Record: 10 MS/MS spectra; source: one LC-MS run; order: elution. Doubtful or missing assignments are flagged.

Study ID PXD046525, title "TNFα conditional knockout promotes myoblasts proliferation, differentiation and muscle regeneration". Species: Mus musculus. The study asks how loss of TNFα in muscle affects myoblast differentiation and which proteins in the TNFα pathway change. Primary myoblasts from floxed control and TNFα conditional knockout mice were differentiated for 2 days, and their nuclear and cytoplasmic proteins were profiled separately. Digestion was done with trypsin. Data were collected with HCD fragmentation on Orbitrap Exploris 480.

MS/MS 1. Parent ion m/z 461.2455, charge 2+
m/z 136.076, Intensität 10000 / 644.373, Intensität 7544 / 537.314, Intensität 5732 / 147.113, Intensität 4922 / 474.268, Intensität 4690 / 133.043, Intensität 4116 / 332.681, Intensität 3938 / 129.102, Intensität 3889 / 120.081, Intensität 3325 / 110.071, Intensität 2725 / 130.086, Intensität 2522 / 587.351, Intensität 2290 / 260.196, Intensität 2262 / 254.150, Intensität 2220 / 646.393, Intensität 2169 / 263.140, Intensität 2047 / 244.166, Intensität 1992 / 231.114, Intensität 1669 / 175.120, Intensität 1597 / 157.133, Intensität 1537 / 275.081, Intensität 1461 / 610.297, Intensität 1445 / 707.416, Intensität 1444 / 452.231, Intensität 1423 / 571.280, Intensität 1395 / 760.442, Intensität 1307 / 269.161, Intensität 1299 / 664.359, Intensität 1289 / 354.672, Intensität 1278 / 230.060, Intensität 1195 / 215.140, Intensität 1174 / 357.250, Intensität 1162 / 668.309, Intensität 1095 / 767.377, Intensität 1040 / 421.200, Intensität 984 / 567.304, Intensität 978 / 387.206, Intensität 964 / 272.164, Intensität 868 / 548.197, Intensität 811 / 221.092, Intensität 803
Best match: GGYGLGLER (0.99)
Peaks accounted for:
m/z 136.076, Intensität 10000 "Y immonium" / 644.373, Intensität 7544 "y(6)" / 537.314, Intensität 5732 "?" / 147.113, Intensität 4922 "?" / 474.268, Intensität 4690 "y(4)" / 133.043, Intensität 4116 "?" / 332.681, Intensität 3938 "?" / 129.102, Intensität 3889 "?" / 120.081, Intensität 3325 "?" / 110.071, Intensität 2725 "?" / 130.086, Intensität 2522 "?" / 587.351, Intensität 2290 "y(5)" / 260.196, Intensität 2262 "?" / 254.150, Intensität 2220 "?" / 646.393, Intensität 2169 "?" / 263.140, Intensität 2047 "?" / 244.166, Intensität 1992 "?" / 231.114, Intensität 1669 "?" / 175.120, Intensität 1597 "y(1)" / 157.133, Intensität 1537 "?" / 275.081, Intensität 1461 "?" / 610.297, Intensität 1445 "?" / 707.416, Intensität 1444 "?" / 452.231, Intensität 1423 "prec-H2O^2" / 571.280, Intensität 1395 "?" / 760.442, Intensität 1307 "?" / 269.161, Intensität 1299 "?" / 664.359, Intensität 1289 "?" / 354.672, Intensität 1278 "?" / 230.060, Intensität 1195 "?" / 215.140, Intensität 1174 "?" / 357.250, Intensität 1162 "?" / 668.309, Intensität 1095 "?" / 767.377, Intensität 1040 "?" / 421.200, Intensität 984 "?" / 567.304, Intensität 978 "?" / 387.206, Intensität 964 "?" / 272.164, Intensität 868 "?" / 548.197, Intensität 811 "?" / 221.092, Intensität 803 "?"

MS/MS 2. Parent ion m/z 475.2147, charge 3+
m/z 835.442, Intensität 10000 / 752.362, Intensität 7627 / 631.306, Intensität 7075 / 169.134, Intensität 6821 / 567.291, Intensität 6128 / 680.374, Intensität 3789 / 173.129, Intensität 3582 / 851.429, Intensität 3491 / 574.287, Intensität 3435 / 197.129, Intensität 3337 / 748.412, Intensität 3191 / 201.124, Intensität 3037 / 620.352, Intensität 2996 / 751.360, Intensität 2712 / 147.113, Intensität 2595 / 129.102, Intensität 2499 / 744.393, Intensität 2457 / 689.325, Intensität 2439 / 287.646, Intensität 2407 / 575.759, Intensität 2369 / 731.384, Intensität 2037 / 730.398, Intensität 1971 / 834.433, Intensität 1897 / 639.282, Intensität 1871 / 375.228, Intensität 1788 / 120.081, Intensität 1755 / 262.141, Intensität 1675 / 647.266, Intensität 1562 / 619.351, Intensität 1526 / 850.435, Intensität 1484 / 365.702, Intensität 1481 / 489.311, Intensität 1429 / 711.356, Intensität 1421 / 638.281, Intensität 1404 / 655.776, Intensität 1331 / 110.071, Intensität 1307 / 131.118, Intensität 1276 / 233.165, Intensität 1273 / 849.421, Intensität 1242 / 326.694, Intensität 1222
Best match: LC[+57.0215]MGNHELYMR (0.60)
Peaks accounted for:
m/z 835.442, Intensität 10000 "?" / 752.362, Intensität 7627 "?" / 631.306, Intensität 7075 "?" / 169.134, Intensität 6821 "?" / 567.291, Intensität 6128 "?" / 680.374, Intensität 3789 "?" / 173.129, Intensität 3582 "?" / 851.429, Intensität 3491 "?" / 574.287, Intensität 3435 "?" / 197.129, Intensität 3337 "?" / 748.412, Intensität 3191 "?" / 201.124, Intensität 3037 "?" / 620.352, Intensität 2996 "?" / 751.360, Intensität 2712 "?" / 147.113, Intensität 2595 "?" / 129.102, Intensität 2499 "?" / 744.393, Intensität 2457 "?" / 689.325, Intensität 2439 "?" / 287.646, Intensität 2407 "?" / 575.759, Intensität 2369 "y(9)^2" / 731.384, Intensität 2037 "?" / 730.398, Intensität 1971 "?" / 834.433, Intensität 1897 "?" / 639.282, Intensität 1871 "?" / 375.228, Intensität 1788 "?" / 120.081, Intensität 1755 "?" / 262.141, Intensität 1675 "?" / 647.266, Intensität 1562 "y(10)-NH3^2" / 619.351, Intensität 1526 "?" / 850.435, Intensität 1484 "?" / 365.702, Intensität 1481 "?" / 489.311, Intensität 1429 "?" / 711.356, Intensität 1421 "y(5)" / 638.281, Intensität 1404 "?" / 655.776, Intensität 1331 "y(10)^2" / 110.071, Intensität 1307 "H immonium" / 131.118, Intensität 1276 "?" / 233.165, Intensität 1273 "?" / 849.421, Intensität 1242 "?" / 326.694, Intensität 1222 "?"

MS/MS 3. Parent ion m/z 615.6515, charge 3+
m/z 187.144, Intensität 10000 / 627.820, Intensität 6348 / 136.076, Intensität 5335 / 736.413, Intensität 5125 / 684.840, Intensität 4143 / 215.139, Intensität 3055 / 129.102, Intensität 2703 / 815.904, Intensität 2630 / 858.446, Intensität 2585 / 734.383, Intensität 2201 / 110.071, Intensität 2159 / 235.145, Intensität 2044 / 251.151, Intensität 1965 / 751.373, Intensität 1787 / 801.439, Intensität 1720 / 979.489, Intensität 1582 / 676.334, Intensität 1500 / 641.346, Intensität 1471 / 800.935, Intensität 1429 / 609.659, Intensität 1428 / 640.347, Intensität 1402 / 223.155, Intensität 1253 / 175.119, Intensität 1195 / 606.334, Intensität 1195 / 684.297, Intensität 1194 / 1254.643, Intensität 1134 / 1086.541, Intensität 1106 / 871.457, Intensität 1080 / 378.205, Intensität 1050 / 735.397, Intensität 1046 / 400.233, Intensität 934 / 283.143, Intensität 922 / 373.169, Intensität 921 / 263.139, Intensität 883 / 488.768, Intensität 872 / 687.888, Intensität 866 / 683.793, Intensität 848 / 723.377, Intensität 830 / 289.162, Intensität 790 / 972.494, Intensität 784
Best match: TIYVNPANTHQFAVGGR (0.99)
Peaks accounted for:
m/z 187.144, Intensität 10000 "a(2)" / 627.820, Intensität 6348 "y(12)^2" / 136.076, Intensität 5335 "Y immonium" / 736.413, Intensität 5125 "?" / 684.840, Intensität 4143 "y(13)^2" / 215.139, Intensität 3055 "b(2)" / 129.102, Intensität 2703 "?" / 815.904, Intensität 2630 "y(15)^2" / 858.446, Intensität 2585 "?" / 734.383, Intensität 2201 "y(7)" / 110.071, Intensität 2159 "H immonium" / 235.145, Intensität 2044 "int(YV-CO)" / 251.151, Intensität 1965 "?" / 751.373, Intensität 1787 "?" / 801.439, Intensität 1720 "?" / 979.489, Intensität 1582 "?" / 676.334, Intensität 1500 "y(13)-NH3^2" / 641.346, Intensität 1471 "?" / 800.935, Intensität 1429 "?" / 609.659, Intensität 1428 "prec-H2O^3" / 640.347, Intensität 1402 "?" / 223.155, Intensität 1253 "?" / 175.119, Intensität 1195 "y(1)" / 606.334, Intensität 1195 "y(6)" / 684.297, Intensität 1194 "?" / 1254.643, Intensität 1134 "y(12)" / 1086.541, Intensität 1106 "y(10)" / 871.457, Intensität 1080 "y(8)" / 378.205, Intensität 1050 "b(3)" / 735.397, Intensität 1046 "?" / 400.233, Intensität 934 "?" / 283.143, Intensität 922 "int(NPA)" / 373.169, Intensität 921 "?" / 263.139, Intensität 883 "int(YV)" / 488.768, Intensität 872 "?" / 687.888, Intensität 866 "?" / 683.793, Intensität 848 "?" / 723.377, Intensität 830 "?" / 289.162, Intensität 790 "y(3)" / 972.494, Intensität 784 "y(9)"

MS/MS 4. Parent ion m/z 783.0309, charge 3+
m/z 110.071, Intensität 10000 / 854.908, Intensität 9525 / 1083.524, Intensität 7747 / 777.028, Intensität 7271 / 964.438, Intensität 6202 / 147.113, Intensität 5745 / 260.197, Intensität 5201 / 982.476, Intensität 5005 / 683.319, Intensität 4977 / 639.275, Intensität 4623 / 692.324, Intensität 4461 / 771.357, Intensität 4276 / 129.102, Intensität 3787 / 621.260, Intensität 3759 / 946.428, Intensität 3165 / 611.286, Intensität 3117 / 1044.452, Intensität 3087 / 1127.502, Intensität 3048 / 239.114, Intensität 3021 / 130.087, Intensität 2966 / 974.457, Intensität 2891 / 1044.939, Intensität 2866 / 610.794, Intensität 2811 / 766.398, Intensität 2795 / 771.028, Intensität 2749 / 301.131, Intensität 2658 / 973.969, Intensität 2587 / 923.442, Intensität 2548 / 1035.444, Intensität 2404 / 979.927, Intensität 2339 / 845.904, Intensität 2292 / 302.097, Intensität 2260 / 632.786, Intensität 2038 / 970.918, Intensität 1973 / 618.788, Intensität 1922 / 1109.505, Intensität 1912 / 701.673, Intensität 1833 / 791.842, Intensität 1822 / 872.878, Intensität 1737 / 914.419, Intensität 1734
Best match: EN[+0.9840]GVTHPIDYHTTDYVDEIK (0.95)
Peaks accounted for:
m/z 110.071, Intensität 10000 "H immonium" / 854.908, Intensität 9525 "y(14)^2" / 1083.524, Intensität 7747 "y(9)" / 777.028, Intensität 7271 "prec-H2O^3" / 964.438, Intensität 6202 "b(9)" / 147.113, Intensität 5745 "y(1)" / 260.197, Intensität 5201 "y(2)" / 982.476, Intensität 5005 "y(8)" / 683.319, Intensität 4977 "?" / 639.275, Intensität 4623 "b(6)" / 692.324, Intensität 4461 "y(11)^2" / 771.357, Intensität 4276 "?" / 129.102, Intensität 3787 "y(1)-H2O" / 621.260, Intensität 3759 "b(6)-H2O" / 946.428, Intensität 3165 "b(9)-H2O" / 611.286, Intensität 3117 "?" / 1044.452, Intensität 3087 "b(18)^2" / 1127.502, Intensität 3048 "b(10)" / 239.114, Intensität 3021 "int(TH)" / 130.087, Intensität 2966 "y(1)-NH3" / 974.457, Intensität 2891 "?" / 1044.939, Intensität 2866 "?" / 610.794, Intensität 2811 "y(10)^2" / 766.398, Intensität 2795 "y(6)" / 771.028, Intensität 2749 "?" / 301.131, Intensität 2658 "int(YH)" / 973.969, Intensität 2587 "y(16)^2" / 923.442, Intensität 2548 "y(15)^2" / 1035.444, Intensität 2404 "b(18)-H2O^2" / 979.927, Intensität 2339 "b(17)^2" / 845.904, Intensität 2292 "y(14)-H2O^2" / 302.097, Intensität 2260 "b(3)" / 632.786, Intensität 2038 "b(11)^2" / 970.918, Intensität 1973 "b(17)-H2O^2" / 618.788, Intensität 1922 "?" / 1109.505, Intensität 1912 "?" / 701.673, Intensität 1833 "y(18)^3" / 791.842, Intensität 1822 "?" / 872.878, Intensität 1737 "b(15)^2" / 914.419, Intensität 1734 "?"

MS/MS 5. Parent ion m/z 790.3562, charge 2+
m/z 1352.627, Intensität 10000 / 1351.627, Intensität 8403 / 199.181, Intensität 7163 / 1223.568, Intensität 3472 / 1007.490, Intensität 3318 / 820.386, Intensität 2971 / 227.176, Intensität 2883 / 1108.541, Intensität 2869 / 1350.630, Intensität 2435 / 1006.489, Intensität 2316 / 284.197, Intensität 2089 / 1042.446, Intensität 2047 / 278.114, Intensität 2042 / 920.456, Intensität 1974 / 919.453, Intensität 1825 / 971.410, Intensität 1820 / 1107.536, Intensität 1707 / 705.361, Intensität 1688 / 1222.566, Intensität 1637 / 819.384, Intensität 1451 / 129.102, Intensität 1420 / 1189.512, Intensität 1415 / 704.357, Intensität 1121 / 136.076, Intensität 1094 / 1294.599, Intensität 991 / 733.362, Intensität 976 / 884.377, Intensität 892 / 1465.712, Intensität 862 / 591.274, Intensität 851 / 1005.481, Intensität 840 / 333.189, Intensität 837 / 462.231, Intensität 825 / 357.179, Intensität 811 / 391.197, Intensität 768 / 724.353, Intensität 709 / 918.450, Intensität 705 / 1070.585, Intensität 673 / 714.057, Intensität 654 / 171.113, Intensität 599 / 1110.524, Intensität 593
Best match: YNLFASGEGDYSTR (0.90)
Peaks accounted for:
m/z 1352.627, Intensität 10000 "?" / 1351.627, Intensität 8403 "?" / 199.181, Intensität 7163 "?" / 1223.568, Intensität 3472 "?" / 1007.490, Intensität 3318 "?" / 820.386, Intensität 2971 "?" / 227.176, Intensität 2883 "?" / 1108.541, Intensität 2869 "?" / 1350.630, Intensität 2435 "?" / 1006.489, Intensität 2316 "?" / 284.197, Intensität 2089 "?" / 1042.446, Intensität 2047 "y(10)" / 278.114, Intensität 2042 "b(2)" / 920.456, Intensität 1974 "?" / 919.453, Intensität 1825 "?" / 971.410, Intensität 1820 "y(9)" / 1107.536, Intensität 1707 "?" / 705.361, Intensität 1688 "?" / 1222.566, Intensität 1637 "?" / 819.384, Intensität 1451 "?" / 129.102, Intensität 1420 "?" / 1189.512, Intensität 1415 "y(11)" / 704.357, Intensität 1121 "?" / 136.076, Intensität 1094 "Y immonium" / 1294.599, Intensität 991 "?" / 733.362, Intensität 976 "?" / 884.377, Intensität 892 "y(8)" / 1465.712, Intensität 862 "?" / 591.274, Intensität 851 "?" / 1005.481, Intensität 840 "?" / 333.189, Intensität 837 "?" / 462.231, Intensität 825 "?" / 357.179, Intensität 811 "?" / 391.197, Intensität 768 "b(3)" / 724.353, Intensität 709 "?" / 918.450, Intensität 705 "?" / 1070.585, Intensität 673 "?" / 714.057, Intensität 654 "?" / 171.113, Intensität 599 "?" / 1110.524, Intensität 593 "?"

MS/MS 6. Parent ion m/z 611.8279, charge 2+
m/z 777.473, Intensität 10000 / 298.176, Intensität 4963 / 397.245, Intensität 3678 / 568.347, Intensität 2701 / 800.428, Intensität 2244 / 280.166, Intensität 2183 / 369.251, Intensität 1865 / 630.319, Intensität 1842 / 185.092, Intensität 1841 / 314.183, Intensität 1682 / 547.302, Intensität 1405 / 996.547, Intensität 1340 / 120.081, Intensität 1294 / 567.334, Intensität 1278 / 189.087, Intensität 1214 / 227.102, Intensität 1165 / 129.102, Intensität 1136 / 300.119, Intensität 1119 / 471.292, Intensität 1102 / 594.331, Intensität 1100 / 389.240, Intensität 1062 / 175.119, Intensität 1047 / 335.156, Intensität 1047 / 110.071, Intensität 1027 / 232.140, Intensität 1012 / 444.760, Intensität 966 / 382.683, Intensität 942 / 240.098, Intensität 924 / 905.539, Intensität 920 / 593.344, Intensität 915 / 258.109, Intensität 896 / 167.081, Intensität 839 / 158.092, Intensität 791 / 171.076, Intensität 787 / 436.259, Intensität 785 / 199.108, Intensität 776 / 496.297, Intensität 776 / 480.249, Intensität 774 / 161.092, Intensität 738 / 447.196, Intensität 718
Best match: TSEQPIAALHR (0.90)
Peaks accounted for:
m/z 777.473, Intensität 10000 "y(7)" / 298.176, Intensität 4963 "?" / 397.245, Intensität 3678 "?" / 568.347, Intensität 2701 "?" / 800.428, Intensität 2244 "?" / 280.166, Intensität 2183 "?" / 369.251, Intensität 1865 "int(IAAL)" / 630.319, Intensität 1842 "?" / 185.092, Intensität 1841 "?" / 314.183, Intensität 1682 "?" / 547.302, Intensität 1405 "?" / 996.547, Intensität 1340 "?" / 120.081, Intensität 1294 "?" / 567.334, Intensität 1278 "y(5)" / 189.087, Intensität 1214 "b(2)" / 227.102, Intensität 1165 "?" / 129.102, Intensität 1136 "?" / 300.119, Intensität 1119 "b(3)-H2O" / 471.292, Intensität 1102 "?" / 594.331, Intensität 1100 "?" / 389.240, Intensität 1062 "y(7)^2" / 175.119, Intensität 1047 "y(1)" / 335.156, Intensität 1047 "?" / 110.071, Intensität 1027 "H immonium" / 232.140, Intensität 1012 "?" / 444.760, Intensität 966 "y(8)-NH3^2" / 382.683, Intensität 942 "?" / 240.098, Intensität 924 "?" / 905.539, Intensität 920 "y(8)" / 593.344, Intensität 915 "?" / 258.109, Intensität 896 "?" / 167.081, Intensität 839 "?" / 158.092, Intensität 791 "y(1)-NH3" / 171.076, Intensität 787 "b(2)-H2O" / 436.259, Intensität 785 "?" / 199.108, Intensität 776 "?" / 496.297, Intensität 776 "y(4)" / 480.249, Intensität 774 "?" / 161.092, Intensität 738 "a(2)" / 447.196, Intensität 718 "?"

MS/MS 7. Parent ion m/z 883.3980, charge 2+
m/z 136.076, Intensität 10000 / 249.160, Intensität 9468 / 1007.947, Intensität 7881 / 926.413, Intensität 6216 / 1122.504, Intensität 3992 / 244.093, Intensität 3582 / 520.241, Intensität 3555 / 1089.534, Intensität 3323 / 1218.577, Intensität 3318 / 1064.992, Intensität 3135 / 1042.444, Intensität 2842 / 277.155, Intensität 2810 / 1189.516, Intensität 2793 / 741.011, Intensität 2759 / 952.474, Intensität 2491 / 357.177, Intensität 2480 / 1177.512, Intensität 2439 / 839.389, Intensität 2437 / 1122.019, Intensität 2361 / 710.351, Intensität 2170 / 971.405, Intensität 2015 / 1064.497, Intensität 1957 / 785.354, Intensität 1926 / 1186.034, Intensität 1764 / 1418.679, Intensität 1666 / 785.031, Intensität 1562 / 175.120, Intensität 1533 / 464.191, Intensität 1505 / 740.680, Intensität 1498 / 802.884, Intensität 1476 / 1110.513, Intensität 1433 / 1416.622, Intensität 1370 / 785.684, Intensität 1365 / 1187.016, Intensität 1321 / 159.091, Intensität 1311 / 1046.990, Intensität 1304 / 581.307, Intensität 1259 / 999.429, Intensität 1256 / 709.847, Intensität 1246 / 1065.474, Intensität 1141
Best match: WYNLFASGEGDYSTR (0.80)
Peaks accounted for:
m/z 136.076, Intensität 10000 "Y immonium" / 249.160, Intensität 9468 "?" / 1007.947, Intensität 7881 "?" / 926.413, Intensität 6216 "?" / 1122.504, Intensität 3992 "?" / 244.093, Intensität 3582 "int(GEG)" / 520.241, Intensität 3555 "?" / 1089.534, Intensität 3323 "?" / 1218.577, Intensität 3318 "?" / 1064.992, Intensität 3135 "?" / 1042.444, Intensität 2842 "y(10)" / 277.155, Intensität 2810 "?" / 1189.516, Intensität 2793 "y(11)" / 741.011, Intensität 2759 "?" / 952.474, Intensität 2491 "?" / 357.177, Intensität 2480 "?" / 1177.512, Intensität 2439 "?" / 839.389, Intensität 2437 "?" / 1122.019, Intensität 2361 "?" / 710.351, Intensität 2170 "?" / 971.405, Intensität 2015 "y(9)" / 1064.497, Intensität 1957 "?" / 785.354, Intensität 1926 "?" / 1186.034, Intensität 1764 "?" / 1418.679, Intensität 1666 "?" / 785.031, Intensität 1562 "?" / 175.120, Intensität 1533 "y(1)" / 464.191, Intensität 1505 "b(3)" / 740.680, Intensität 1498 "?" / 802.884, Intensität 1476 "?" / 1110.513, Intensität 1433 "?" / 1416.622, Intensität 1370 "y(13)" / 785.684, Intensität 1365 "?" / 1187.016, Intensität 1321 "?" / 159.091, Intensität 1311 "W immonium" / 1046.990, Intensität 1304 "?" / 581.307, Intensität 1259 "?" / 999.429, Intensität 1256 "?" / 709.847, Intensität 1246 "?" / 1065.474, Intensität 1141 "?"

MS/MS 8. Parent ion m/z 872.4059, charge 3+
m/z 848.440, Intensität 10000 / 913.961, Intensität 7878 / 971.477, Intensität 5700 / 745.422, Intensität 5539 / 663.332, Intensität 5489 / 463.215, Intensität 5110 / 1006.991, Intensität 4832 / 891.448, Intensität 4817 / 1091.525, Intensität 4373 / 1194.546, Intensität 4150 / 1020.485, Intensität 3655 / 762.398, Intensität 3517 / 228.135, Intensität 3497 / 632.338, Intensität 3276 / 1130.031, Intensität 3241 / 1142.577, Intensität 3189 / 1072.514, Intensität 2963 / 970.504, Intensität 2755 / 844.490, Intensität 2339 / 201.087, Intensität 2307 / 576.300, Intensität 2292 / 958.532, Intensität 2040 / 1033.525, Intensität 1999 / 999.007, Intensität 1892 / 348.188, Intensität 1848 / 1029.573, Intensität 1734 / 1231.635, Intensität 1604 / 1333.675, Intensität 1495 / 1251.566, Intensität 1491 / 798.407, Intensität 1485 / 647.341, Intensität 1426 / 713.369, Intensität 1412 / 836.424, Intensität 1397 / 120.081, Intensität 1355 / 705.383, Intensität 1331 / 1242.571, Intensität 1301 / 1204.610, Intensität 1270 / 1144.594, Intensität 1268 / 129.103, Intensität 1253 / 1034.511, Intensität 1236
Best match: no peptide assigned

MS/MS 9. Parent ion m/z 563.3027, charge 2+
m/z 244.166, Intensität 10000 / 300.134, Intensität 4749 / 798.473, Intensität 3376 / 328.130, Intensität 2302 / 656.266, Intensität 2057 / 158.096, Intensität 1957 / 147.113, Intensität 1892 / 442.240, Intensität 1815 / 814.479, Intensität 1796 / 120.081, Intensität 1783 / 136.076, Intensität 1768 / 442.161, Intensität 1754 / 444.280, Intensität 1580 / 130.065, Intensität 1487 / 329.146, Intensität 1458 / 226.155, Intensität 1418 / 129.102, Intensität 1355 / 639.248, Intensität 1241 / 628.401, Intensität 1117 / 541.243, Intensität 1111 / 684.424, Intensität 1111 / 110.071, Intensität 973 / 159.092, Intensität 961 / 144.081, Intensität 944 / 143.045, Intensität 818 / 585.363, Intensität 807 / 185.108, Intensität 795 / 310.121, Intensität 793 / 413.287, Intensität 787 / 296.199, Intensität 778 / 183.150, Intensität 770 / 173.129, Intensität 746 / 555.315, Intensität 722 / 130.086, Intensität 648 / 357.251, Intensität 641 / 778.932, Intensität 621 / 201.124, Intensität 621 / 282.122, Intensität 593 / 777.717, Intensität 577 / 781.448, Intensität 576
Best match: [+26.0157]-DWNVDLIPK (0.85)
Peaks accounted for:
m/z 244.166, Intensität 10000 "y(2)" / 300.134, Intensität 4749 "a(2)" / 798.473, Intensität 3376 "y(7)" / 328.130, Intensität 2302 "b(2)" / 656.266, Intensität 2057 "b(5)" / 158.096, Intensität 1957 "?" / 147.113, Intensität 1892 "y(1)" / 442.240, Intensität 1815 "?" / 814.479, Intensität 1796 "?" / 120.081, Intensität 1783 "?" / 136.076, Intensität 1768 "?" / 442.161, Intensität 1754 "?" / 444.280, Intensität 1580 "?" / 130.065, Intensität 1487 "?" / 329.146, Intensität 1458 "int(NVD)" / 226.155, Intensität 1418 "y(2)-H2O" / 129.102, Intensität 1355 "y(1)-H2O" / 639.248, Intensität 1241 "b(5)-NH3" / 628.401, Intensität 1117 "?" / 541.243, Intensität 1111 "b(4)" / 684.424, Intensität 1111 "y(6)" / 110.071, Intensität 973 "?" / 159.092, Intensität 961 "W immonium" / 144.081, Intensität 944 "?" / 143.045, Intensität 818 "?" / 585.363, Intensität 807 "y(5)" / 185.108, Intensität 795 "?" / 310.121, Intensität 793 "b(2)-H2O" / 413.287, Intensität 787 "?" / 296.199, Intensität 778 "?" / 183.150, Intensität 770 "?" / 173.129, Intensität 746 "?" / 555.315, Intensität 722 "?" / 130.086, Intensität 648 "y(1)-NH3" / 357.251, Intensität 641 "y(3)" / 778.932, Intensität 621 "?" / 201.124, Intensität 621 "?" / 282.122, Intensität 593 "?" / 777.717, Intensität 577 "?" / 781.448, Intensität 576 "y(7)-NH3"

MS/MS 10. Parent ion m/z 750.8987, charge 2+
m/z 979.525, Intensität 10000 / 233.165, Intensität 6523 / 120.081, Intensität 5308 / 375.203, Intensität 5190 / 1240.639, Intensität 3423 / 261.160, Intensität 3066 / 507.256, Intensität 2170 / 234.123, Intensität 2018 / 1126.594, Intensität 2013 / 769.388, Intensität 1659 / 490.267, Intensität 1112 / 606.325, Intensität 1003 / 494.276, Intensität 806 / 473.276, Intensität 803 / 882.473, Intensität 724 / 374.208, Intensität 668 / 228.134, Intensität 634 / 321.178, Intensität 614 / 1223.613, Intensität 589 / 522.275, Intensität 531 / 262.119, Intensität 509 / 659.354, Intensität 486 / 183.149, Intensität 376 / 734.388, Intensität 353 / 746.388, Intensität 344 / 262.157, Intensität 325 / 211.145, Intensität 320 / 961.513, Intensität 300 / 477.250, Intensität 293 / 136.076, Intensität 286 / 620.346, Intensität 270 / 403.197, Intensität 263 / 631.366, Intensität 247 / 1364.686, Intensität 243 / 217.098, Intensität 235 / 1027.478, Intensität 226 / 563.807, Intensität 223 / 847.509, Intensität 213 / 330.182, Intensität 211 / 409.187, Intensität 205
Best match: FINFPIYVWSSK (0.99)
Peaks accounted for:
m/z 979.525, Intensität 10000 "y(8)" / 233.165, Intensität 6523 "a(2)" / 120.081, Intensität 5308 "F immonium" / 375.203, Intensität 5190 "b(3)" / 1240.639, Intensität 3423 "y(10)" / 261.160, Intensität 3066 "b(2)" / 507.256, Intensität 2170 "y(4)" / 234.123, Intensität 2018 "int(NF-CO)" / 1126.594, Intensität 2013 "y(9)" / 769.388, Intensität 1659 "y(6)" / 490.267, Intensität 1112 "y(8)^2" / 606.325, Intensität 1003 "y(5)" / 494.276, Intensität 806 "a(4)" / 473.276, Intensität 803 "int(PIYV)" / 882.473, Intensität 724 "y(7)" / 374.208, Intensität 668 "int(PIY)" / 228.134, Intensität 634 "int(IN)" / 321.178, Intensität 614 "y(3)" / 1223.613, Intensität 589 "y(10)-NH3" / 522.275, Intensität 531 "b(4)" / 262.119, Intensität 509 "int(NF)" / 659.354, Intensität 486 "int(PIYVW)" / 183.149, Intensität 376 "int(PI-CO)" / 734.388, Intensität 353 "?" / 746.388, Intensität 344 "int(PIYVWS)" / 262.157, Intensität 325 "?" / 211.145, Intensität 320 "int(PI)" / 961.513, Intensität 300 "y(8)-H2O" / 477.250, Intensität 293 "?" / 136.076, Intensität 286 "Y immonium" / 620.346, Intensität 270 "?" / 403.197, Intensität 263 "?" / 631.366, Intensität 247 "?" / 1364.686, Intensität 243 "?" / 217.098, Intensität 235 "?" / 1027.478, Intensität 226 "?" / 563.807, Intensität 223 "y(9)^2" / 847.509, Intensität 213 "?" / 330.182, Intensität 211 "?" / 409.187, Intensität 205 "?"